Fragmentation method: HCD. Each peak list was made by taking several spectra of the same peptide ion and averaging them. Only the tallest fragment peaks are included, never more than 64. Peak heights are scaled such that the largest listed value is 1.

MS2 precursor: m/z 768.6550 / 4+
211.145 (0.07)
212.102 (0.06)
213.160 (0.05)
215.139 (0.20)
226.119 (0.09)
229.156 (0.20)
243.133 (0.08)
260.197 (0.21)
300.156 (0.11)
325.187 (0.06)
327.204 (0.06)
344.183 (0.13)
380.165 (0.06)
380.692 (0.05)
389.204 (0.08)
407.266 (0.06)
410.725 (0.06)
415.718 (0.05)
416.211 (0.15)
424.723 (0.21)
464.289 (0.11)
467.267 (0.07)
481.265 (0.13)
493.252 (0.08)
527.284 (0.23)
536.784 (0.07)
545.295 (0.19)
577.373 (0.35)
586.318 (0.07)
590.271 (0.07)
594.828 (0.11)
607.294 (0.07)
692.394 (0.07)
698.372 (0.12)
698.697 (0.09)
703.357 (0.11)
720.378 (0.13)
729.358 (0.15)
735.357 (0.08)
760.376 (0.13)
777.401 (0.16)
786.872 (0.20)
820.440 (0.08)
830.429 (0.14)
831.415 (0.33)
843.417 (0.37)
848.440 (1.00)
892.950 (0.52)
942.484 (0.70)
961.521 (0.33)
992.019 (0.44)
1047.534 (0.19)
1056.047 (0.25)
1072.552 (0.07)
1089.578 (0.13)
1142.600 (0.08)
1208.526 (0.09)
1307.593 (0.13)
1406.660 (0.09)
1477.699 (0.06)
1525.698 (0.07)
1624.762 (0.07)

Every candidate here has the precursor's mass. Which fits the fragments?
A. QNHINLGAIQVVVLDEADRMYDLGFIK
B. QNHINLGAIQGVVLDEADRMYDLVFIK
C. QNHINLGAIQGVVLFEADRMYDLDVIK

A; QNHINLGAIQVVVLDEADRMYDLGFIK. Match counts for b and y ions: 26 for A, 17 for B and 16 for C.

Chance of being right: 0.98
Annotated peaks:
int. VL 213.160
y2 260.197
int. QVV 327.204
b3 380.165
b7-NH3++ 380.692
b7++ 389.204
y3 407.266
b8-H2O++ 415.718
b8-NH3++ 416.211
b8++ 424.723
y4 464.289
b9++ 481.265
b4 493.252
b10-NH3++ 536.784
b10++ 545.295
y5 577.373
b11-NH3++ 586.318
b5-NH3 590.271
b11++ 594.828
b5 607.294
y6 692.394
b6-NH3 703.357
b6 720.378
y12++ 729.358
b7-NH3 760.376
b7 777.401
y13++ 786.872
a8 820.440
b8-H2O 830.429
b8-NH3 831.415
y14++ 843.417
b8 848.440
y15++ 892.950
y16++ 942.484
b9 961.521
y17++ 992.019
y18-NH3++ 1047.534
y18++ 1056.047
b10-NH3 1072.552
b10 1089.578
y9 1142.600